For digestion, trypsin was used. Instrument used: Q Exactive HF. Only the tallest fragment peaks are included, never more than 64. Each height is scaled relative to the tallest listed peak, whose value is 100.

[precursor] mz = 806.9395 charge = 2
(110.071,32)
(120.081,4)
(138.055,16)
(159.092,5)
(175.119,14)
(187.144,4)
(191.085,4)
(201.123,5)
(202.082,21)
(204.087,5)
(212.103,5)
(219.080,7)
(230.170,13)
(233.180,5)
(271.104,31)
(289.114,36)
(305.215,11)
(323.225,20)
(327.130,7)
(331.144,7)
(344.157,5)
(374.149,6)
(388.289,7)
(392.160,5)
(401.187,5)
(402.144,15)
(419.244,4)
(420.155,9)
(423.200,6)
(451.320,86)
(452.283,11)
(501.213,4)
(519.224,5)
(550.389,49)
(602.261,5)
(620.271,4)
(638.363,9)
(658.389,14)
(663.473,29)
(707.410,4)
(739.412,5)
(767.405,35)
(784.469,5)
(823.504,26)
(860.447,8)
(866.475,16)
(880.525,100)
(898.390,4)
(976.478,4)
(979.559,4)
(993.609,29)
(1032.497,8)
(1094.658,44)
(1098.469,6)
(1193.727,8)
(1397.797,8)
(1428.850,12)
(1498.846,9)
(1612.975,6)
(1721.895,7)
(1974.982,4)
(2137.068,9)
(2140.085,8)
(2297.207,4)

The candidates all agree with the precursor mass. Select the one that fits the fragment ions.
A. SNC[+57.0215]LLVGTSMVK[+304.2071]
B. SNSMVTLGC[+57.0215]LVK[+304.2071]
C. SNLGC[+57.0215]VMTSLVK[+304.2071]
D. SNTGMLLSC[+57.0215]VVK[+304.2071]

B fits best.

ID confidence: 0.99
What each peak is:
- 451.320: y1+
- 550.389: y2+
- 663.473: y3+
- 823.504: y4+
- 880.525: y5+
- 993.609: y6+
- 1094.658: y7+
- 1193.727: y8+
- 202.082: b2+
- 289.114: b3+
- 420.155: b4+
- 519.224: b5+
- 620.271: b6+
- 271.104: b3-H2O+
- 402.144: b4-H2O+
- 501.213: b5-H2O+
- 602.261: b6-H2O+
- 392.160: a4+
- 191.085: SM-CO internal
- 201.123: VT internal
- 219.080: SM internal
- 331.144: LGC[+57.0215] internal
- 305.215: cleaved tag